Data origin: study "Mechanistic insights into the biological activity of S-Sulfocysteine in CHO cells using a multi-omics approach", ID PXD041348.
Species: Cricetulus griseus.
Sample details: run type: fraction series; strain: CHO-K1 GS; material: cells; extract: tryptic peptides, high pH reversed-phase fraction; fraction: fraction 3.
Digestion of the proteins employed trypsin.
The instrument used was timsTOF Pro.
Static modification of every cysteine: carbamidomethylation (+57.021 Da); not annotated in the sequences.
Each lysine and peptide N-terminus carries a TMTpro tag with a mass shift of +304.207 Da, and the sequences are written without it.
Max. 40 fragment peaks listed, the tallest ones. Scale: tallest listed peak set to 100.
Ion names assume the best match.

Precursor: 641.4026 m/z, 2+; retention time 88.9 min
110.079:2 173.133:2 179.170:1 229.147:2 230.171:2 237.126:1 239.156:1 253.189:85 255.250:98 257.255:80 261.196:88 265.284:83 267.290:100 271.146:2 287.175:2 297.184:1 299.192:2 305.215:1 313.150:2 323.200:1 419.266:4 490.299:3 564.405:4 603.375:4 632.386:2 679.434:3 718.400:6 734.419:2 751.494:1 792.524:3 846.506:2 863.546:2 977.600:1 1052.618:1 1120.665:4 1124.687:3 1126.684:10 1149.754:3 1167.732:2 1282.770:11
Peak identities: [(564.405, "y2 +IK"), (679.434, "y3 +D"), (792.524, "y4 +L"), (863.546, "y5 +A"), (490.299, "b3 +GGA"), (603.375, "b4 +L"), (718.400, "b5 +D"), (305.215, "intact tag")]
Proposed peptides:
1. GGALDIK | 90%
Chemical formula: C45[13C]14H102N10[15N]4O16; Monoisotopic mass: 1280.7949 Da; Mass error: -3.3 ppm; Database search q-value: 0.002; Observed mass: 1280.791 Da; Residues whose order the peaks leave open: G1-G2, I6-K7